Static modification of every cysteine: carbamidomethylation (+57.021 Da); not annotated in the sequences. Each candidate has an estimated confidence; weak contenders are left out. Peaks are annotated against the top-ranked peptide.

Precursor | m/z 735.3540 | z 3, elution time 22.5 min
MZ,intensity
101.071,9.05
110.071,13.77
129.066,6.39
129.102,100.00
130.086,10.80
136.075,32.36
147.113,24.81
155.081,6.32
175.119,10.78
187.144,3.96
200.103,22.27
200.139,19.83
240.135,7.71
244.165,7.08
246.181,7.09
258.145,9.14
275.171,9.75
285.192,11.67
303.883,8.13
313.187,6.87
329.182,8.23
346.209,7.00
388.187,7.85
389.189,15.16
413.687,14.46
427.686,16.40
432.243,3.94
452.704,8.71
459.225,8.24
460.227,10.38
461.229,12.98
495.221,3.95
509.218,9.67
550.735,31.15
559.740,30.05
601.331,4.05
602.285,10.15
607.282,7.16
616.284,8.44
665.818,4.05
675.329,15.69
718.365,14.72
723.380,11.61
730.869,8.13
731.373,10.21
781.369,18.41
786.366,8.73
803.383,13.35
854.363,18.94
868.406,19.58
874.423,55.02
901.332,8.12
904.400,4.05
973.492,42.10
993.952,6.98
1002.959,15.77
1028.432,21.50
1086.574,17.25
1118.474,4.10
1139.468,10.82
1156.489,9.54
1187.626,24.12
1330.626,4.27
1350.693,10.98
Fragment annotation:
| m/z | ion |
|---|---|
| 101.071 | immonium Q |
| 110.071 | immonium H |
| 129.102 | y1-H2O |
| 130.086 | y1-NH3 |
| 136.075 | immonium Y |
| 147.113 | y1 |
| 200.103 | AQ internal |
| 200.139 | b2 |
| 240.135 | KE-H2O internal |
| 246.181 | y2 |
| 258.145 | KE internal |
| 329.182 | b3 |
| 427.686 | b8^2+ |
| 432.243 | y4 |
| 509.218 | b9^2+ |
| 550.735 | b10-H2O^2+ |
| 559.740 | b10^2+ |
| 607.282 | b11-H2O^2+ |
| 616.284 | b11^2+ |
| 665.818 | b12^2+ |
| 675.329 | y6 |
| 786.366 | y7-NH3 |
| 803.383 | y7 |
| 854.363 | b8 |
| 874.423 | y8 |
| 973.492 | y9 |
| 993.952 | y18-H2O^2+ |
| 1002.959 | y18^2+ |
| 1086.574 | y10 |
| 1118.474 | b10 |
| 1187.626 | y11 |
| 1330.626 | b12 |
| 1350.693 | y12 |
Match: AKEEDSGHYTIVAQNEDAVK [99%]
PTMs: none
Molecular formula: C93H146N26O36
Precursor error: +0.4 ppm
Bond coverage: 12 of 19
From protein: Platelet-derived growth factor receptor alpha (PDGFRA, P16234)
Position in protein: 384-403
Organism: Homo sapiens
Measured neutral mass: 2203.040 Da
Order taken from the database: A1-K2, E4-H8, N15-E16, D17-A18

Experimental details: Taxonomy: Homo sapiens. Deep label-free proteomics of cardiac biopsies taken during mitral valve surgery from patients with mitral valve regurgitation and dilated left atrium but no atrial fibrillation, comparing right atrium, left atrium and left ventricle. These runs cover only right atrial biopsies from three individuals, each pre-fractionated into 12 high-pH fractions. Sample details: material: right atrium biopsy; clinical group: mitral valve regurgitation; fraction: 11. Proteins were proteolysed with trypsin. How were the spectra acquired? On Q Exactive, using HCD.